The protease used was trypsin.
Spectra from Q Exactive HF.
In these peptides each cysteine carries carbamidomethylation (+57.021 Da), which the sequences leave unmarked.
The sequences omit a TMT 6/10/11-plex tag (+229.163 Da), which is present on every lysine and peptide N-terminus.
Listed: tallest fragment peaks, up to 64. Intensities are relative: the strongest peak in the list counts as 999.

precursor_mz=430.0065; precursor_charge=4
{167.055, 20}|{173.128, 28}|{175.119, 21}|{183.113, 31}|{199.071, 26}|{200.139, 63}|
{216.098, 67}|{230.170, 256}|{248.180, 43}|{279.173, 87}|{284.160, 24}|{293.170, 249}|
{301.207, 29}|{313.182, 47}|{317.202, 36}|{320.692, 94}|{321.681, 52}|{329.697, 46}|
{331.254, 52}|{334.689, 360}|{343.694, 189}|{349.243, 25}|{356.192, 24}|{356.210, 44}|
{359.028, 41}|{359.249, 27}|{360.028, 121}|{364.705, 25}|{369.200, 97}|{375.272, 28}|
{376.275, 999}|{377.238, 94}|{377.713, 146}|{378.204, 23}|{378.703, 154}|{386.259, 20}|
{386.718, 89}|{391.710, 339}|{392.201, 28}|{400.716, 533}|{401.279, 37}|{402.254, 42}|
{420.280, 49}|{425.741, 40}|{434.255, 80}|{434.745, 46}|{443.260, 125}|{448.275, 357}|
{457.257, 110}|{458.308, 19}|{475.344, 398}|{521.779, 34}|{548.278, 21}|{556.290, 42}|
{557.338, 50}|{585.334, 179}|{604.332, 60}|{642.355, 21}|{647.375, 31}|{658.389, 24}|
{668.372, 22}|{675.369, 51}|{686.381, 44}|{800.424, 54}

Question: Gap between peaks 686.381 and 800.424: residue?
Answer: They sit 114.043 apart, and that matches asparagine (N) (residue mass 114.043).

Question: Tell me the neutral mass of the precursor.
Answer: By the relation M = (m/z − 1.00728) × 4, M is 1715.997 Da.

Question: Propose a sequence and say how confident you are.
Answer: FAHTNIESLVK [99%]

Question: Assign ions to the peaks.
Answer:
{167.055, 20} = ?|{173.128, 28} = ?|{175.119, 21} = ?|{183.113, 31} = ?|{199.071, 26} = ?|{200.139, 63} = ?|
{216.098, 67} = int. TN|{230.170, 256} = tag ion|{248.180, 43} = ?|{279.173, 87} = ?|{284.160, 24} = ?|{293.170, 249} = b3++|
{301.207, 29} = ?|{313.182, 47} = ?|{317.202, 36} = ?|{320.692, 94} = ?|{321.681, 52} = ?|{329.697, 46} = ?|
{331.254, 52} = ?|{334.689, 360} = b4-H2O++|{343.694, 189} = b4++|{349.243, 25} = a1|{356.192, 24} = ?|{356.210, 44} = ?|
{359.028, 41} = ?|{359.249, 27} = y1-NH3|{360.028, 121} = ?|{364.705, 25} = ?|{369.200, 97} = ?|{375.272, 28} = ?|
{376.275, 999} = y1|{377.238, 94} = b1|{377.713, 146} = ?|{378.204, 23} = ?|{378.703, 154} = ?|{386.259, 20} = ?|
{386.718, 89} = ?|{391.710, 339} = b5-H2O++|{392.201, 28} = b5-NH3++|{400.716, 533} = b5++|{401.279, 37} = ?|{402.254, 42} = ?|
{420.280, 49} = a2|{425.741, 40} = ?|{434.255, 80} = ?|{434.745, 46} = ?|{443.260, 125} = ?|{448.275, 357} = b2|
{457.257, 110} = b6++|{458.308, 19} = ?|{475.344, 398} = y2|{521.779, 34} = b7++|{548.278, 21} = ?|{556.290, 42} = b8-H2O++|
{557.338, 50} = a3|{585.334, 179} = b3|{604.332, 60} = ?|{642.355, 21} = ?|{647.375, 31} = ?|{658.389, 24} = a4|
{668.372, 22} = b4-H2O|{675.369, 51} = ?|{686.381, 44} = b4|{800.424, 54} = b5

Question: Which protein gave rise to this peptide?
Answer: Protein disulfide-isomerase A3 (Pdia3, P27773), residues 184 to 194.

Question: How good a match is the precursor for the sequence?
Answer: The theoretical m/z is 430.0067, which gives an error of -0.4 ppm.

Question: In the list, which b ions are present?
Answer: b1, b2, b3, b4, b5, b6 and b7.

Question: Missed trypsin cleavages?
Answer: Missed sites: 0.